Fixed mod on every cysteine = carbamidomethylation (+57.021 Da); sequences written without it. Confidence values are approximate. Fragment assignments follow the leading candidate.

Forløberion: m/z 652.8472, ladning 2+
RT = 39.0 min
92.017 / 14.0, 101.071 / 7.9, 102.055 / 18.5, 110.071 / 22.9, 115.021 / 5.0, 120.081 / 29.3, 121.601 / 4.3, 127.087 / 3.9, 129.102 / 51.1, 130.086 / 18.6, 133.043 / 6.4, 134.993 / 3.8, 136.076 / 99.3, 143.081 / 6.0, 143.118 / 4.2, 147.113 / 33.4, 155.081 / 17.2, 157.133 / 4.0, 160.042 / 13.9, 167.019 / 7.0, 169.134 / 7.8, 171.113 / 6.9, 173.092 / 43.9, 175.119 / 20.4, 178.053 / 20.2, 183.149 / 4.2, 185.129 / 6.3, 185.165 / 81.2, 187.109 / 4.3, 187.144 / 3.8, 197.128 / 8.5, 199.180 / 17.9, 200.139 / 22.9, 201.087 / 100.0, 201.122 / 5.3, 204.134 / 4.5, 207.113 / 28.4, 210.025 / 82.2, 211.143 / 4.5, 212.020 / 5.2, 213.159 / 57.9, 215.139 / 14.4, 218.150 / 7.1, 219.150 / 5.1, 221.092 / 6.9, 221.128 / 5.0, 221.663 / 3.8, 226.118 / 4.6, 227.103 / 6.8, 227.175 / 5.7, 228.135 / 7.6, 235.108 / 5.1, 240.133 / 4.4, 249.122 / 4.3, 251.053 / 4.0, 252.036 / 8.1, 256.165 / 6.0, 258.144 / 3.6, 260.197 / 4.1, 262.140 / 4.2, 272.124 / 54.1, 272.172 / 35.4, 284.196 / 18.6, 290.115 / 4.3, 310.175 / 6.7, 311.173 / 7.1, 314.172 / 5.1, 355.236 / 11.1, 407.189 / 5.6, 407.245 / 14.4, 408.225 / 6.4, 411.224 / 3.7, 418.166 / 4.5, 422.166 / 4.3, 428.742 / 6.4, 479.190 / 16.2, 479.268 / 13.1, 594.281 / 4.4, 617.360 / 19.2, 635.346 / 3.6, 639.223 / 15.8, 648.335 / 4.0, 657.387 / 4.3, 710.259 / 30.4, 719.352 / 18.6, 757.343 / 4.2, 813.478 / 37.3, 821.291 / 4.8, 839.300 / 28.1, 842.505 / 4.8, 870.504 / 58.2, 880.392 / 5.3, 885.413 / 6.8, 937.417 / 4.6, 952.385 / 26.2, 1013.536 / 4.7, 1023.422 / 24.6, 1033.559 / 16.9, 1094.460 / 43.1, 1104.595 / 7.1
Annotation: 147.113 y1; 218.150 y2; 617.360 y6; 813.478 y8; 407.245 y8^2+; 870.504 y9; 1033.559 y10; 1104.595 y11; 201.087 b2; 272.124 b3; 129.102 y1-H2O; 130.086 y1-NH3; 200.139 y2-H2O; 201.122 y2-NH3; 173.092 a2; 101.071 immonium Q; 102.055 immonium E; 136.076 immonium Y
Putative IDs: {"AEAYGPVTQGIAK": "99%"}
Modified residues: none
Chemical formula: C58H93N15O19
Calculated monoisotopic mass: 1303.6772 Da
Precursor mass error: +2.0 ppm
Matched intensity: 38%
Backbone bonds with an ion: 7 of 12

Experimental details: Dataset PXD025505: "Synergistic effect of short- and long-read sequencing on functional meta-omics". Sample details: organism: human gut metagenome; material: feces; clinical group: healthy; extract: protein fraction from sequential DNA/RNA/protein extraction, in-gel tryptic digest. Enzyme: trypsin. Analysis was carried out on Q Exactive HF.